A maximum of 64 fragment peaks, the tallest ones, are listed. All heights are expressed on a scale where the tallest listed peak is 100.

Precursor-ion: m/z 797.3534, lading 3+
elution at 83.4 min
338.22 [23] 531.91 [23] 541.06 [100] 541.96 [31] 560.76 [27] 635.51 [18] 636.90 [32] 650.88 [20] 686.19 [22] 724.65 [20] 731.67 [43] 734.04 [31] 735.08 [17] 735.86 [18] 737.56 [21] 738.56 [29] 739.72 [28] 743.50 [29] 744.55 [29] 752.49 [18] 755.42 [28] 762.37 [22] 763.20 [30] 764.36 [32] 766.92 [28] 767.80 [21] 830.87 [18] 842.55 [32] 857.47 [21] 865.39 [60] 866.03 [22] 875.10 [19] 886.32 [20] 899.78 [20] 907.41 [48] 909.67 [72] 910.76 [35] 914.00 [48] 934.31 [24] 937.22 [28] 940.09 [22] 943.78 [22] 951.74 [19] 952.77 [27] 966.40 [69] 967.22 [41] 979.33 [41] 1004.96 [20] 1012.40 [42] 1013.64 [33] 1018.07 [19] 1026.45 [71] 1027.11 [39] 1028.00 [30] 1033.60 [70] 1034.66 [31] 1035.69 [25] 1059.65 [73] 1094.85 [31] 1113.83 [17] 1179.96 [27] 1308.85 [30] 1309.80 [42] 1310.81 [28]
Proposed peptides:
* DSAGEIAEDHFEEDNPAVVMSK [0.90]
Precursor error: +0.2 ppm | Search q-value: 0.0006 | Protein: DNA-directed RNA polymerase subunit Rpo1N (rpo1N, A0A558GC89) | Protein's organism: Haloferax volcanii | Measured neutral mass: 2389.038 Da | Order not fixed by the main ion series: D1-S2, A3-E5, A7-N15, P16-K22
Marked peaks: 731.67 (y7); 909.67 (y16²⁺); 966.40 (y17²⁺); 1094.85 (y20²⁺)

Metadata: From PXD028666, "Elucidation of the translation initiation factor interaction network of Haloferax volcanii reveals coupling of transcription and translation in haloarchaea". The sample was prepared from Haloferax volcanii. Proteolytic enzyme: trypsin. Which instrument and fragmentation? LTQ Orbitrap Velos and CID. Fragment masses are of low resolution, good to about 0.5 m/z.